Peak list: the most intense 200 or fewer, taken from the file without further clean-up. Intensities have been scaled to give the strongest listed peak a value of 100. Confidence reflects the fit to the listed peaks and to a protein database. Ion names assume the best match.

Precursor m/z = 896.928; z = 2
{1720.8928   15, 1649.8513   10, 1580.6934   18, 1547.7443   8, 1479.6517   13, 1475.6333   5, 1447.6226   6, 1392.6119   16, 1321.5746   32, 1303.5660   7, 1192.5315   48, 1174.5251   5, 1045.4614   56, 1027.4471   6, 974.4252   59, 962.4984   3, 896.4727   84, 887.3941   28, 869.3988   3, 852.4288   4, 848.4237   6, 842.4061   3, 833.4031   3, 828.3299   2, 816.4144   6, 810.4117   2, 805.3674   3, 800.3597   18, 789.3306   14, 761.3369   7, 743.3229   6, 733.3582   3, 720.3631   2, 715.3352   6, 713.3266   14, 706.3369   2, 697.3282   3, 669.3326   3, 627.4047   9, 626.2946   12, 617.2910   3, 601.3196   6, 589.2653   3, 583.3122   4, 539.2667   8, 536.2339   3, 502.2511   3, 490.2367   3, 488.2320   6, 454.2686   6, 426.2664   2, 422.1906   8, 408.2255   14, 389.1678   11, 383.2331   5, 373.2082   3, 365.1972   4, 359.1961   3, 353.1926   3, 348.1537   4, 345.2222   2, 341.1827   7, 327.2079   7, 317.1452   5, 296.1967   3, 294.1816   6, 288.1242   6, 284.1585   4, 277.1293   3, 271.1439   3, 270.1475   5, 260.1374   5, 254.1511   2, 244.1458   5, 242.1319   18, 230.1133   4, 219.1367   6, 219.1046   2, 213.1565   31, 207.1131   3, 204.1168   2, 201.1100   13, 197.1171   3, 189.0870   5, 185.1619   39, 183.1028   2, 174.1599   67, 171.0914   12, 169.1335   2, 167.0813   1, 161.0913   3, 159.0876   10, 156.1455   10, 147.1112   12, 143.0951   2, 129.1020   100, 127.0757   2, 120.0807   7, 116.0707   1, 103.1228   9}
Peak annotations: 120.0807: imm F; 129.1020: y1-H2O; 147.1112: y1; 161.0913: internal TS-CO; 189.0870: internal TS; 294.1816: y2; 296.1967: b3-H2O; 348.1537: internal AEF; 383.2331: b4-H2O; 389.1678: internal TSAE; 408.2255: y3; 454.2686: b5-H2O; 539.2667: y4; 583.3122: b6-H2O; 601.3196: b6; 626.2946: y5; 713.3266: y6; 800.3597: y7; 887.3941: y8; 974.4252: y9; 1027.4471: y10-H2O; 1045.4614: y10; 1174.5251: y11-H2O; 1192.5315: y11; 1303.5660: y12-H2O; 1321.5746: y12; 1392.6119: y13; 1479.6517: y14; 1580.6934: y15
Possible sequences:
1. IVTSAEFASSSSSMNFK (prob. 0.99)
Modifications: none | Elemental formula: C77H121N19O28S | Calculated monoisotopic mass: 1791.8349 Da | Bond coverage: 15 of 16 | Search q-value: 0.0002 | Precursor neutral mass: 1791.841 Da | Peptide ends: one end was not made by the enzyme | Stretches of unproven order: I1-V2

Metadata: Proteins were proteolysed with trypsin.